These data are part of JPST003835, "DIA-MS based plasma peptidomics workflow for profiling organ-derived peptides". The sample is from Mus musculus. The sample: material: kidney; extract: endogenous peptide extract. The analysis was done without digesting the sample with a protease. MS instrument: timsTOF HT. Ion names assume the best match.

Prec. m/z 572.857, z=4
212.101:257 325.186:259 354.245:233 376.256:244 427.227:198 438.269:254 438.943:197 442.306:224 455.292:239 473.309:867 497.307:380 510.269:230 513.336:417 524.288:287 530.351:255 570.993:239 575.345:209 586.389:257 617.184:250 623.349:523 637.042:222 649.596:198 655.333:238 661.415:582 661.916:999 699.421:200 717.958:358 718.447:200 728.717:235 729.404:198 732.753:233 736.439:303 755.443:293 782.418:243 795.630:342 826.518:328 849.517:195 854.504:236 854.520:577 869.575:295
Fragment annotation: y3 +KKT 376.256 | y4 +P 473.309 | y5 +L 586.389 | y8 +AVL 869.575 | y12 2+ 661.415 | y13 2+ +L 717.958 | b4 442.306 | b5 +A 513.336 | b8 +QGG 755.443 | b9 +V 854.504 | y4-H2O 455.292 | a9 826.518 | internal-LPN 325.186 | internal-LPNI 438.269 | internal-PNIQAV 623.349
Match: KVTIAQGGVLPNIQAVLLPKKT (0.90)
Modifications: none
Formula: C105H186N28O28
Explained intensity: 43%
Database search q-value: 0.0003